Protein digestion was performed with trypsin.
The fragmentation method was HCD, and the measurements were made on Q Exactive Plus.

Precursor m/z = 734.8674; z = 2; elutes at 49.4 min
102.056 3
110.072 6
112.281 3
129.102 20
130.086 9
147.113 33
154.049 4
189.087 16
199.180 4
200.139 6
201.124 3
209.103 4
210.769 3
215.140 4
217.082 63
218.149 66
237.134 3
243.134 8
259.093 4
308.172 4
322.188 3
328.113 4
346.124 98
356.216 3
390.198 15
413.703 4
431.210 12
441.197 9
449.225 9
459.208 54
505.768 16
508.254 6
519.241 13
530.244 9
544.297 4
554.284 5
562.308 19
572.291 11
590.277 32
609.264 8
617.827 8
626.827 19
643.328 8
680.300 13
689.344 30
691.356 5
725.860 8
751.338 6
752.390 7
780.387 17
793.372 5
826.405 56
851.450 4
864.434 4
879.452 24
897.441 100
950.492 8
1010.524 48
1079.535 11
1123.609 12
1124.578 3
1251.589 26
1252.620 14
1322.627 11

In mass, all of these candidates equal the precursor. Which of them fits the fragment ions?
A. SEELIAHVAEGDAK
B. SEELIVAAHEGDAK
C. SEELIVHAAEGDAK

The answer is A, SEELIAHVAEGDAK. In terms of matched b and y ions, the counts are 27 for A, 20 for B and 22 for C.

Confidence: very high
Assigned peaks:
y9	897.441
b3	346.124
y2	218.149
b2	217.082
y8	826.405
b4	459.208
y10	1010.524
y1	147.113
y6	590.277
y7	689.344
b12	1251.589
b8	879.452
y1-H2O	129.102
y11++	562.308
y12++	626.827
b7	780.387
y10++	505.768
a2	189.087
y4	390.198
y5	519.241
y11	1123.609
a4	431.210
b13	1322.627
b5	572.291
b10	1079.535
b4-H2O	441.197
y1-NH3	130.086
y9++	449.225
b9	950.492
b6	643.328
p-H2O++	725.860
y12-H2O++	617.827
EL internal	243.134
a7	752.390
y2-H2O	200.139
Imm-H	110.072
y13++	691.356
b5-H2O	554.284
EE internal	259.093
a5	544.297
y8++	413.703
AH internal	209.103
AHV internal	308.172
b3-H2O	328.113
EL-CO internal	215.140
ELI internal	356.216
IAH internal	322.188
HV internal	237.134
y2-NH3	201.124
Imm-E	102.056